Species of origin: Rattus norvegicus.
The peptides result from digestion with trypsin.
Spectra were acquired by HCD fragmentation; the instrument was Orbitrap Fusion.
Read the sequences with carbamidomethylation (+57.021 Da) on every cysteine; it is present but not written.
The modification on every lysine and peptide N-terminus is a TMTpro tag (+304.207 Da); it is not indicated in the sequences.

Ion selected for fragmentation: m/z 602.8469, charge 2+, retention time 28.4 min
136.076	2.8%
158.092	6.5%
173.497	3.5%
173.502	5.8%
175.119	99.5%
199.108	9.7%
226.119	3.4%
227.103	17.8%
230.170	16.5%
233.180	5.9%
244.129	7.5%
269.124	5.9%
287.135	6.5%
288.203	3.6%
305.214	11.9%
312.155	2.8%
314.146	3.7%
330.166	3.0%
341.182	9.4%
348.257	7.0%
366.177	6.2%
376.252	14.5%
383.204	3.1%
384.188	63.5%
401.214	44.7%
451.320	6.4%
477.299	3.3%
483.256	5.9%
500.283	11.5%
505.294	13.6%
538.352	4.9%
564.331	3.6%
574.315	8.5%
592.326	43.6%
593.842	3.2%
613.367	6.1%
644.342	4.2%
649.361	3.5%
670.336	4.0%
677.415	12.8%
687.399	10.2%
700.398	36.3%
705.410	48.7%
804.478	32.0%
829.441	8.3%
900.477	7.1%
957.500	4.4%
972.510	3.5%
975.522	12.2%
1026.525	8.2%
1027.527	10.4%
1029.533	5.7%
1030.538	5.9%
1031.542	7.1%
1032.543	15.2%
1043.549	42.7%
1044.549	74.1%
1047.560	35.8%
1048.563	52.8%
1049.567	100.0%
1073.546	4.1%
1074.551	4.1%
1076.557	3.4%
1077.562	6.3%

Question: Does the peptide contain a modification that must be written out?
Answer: No reportable modification.

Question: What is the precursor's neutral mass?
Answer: Evaluating 2 × (m/z − 1.00728) gives 1203.679 Da.

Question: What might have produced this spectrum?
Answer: AESIVPER, probability 0.99

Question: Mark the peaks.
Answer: 175.119 y1+, 401.214 y3+, 500.283 y4+, 613.367 y5+, 700.398 y6+, 829.441 y7+, 376.252 b1+, 505.294 b2+, 592.326 b3+, 705.410 b4+, 804.478 b5+, 158.092 y1-NH3+, 287.135 y2-NH3+, 383.204 y3-H2O+, 384.188 y3-NH3+, 483.256 y4-NH3+, 574.315 b3-H2O+, 687.399 b4-H2O+, 348.257 a1+, 477.299 a2+, 564.331 a3+, 677.415 a4+, 593.842 parent-H2O++, 199.108 int PE-CO, 227.103 int PE, 312.155 int ESI-H2O, 330.166 int ESI, 305.214 intact tag

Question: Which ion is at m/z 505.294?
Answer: mz=505.294; ion=b2+; description=the first 2 residues (AE), charge 1+

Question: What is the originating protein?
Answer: Diphosphomevalonate decarboxylase (Mvd, Q62967), residues 230 to 237.

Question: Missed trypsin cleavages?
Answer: Missed cleavages: none.

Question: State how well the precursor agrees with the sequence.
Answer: That is an error of +0.7 ppm, since the calculated m/z is 602.8465.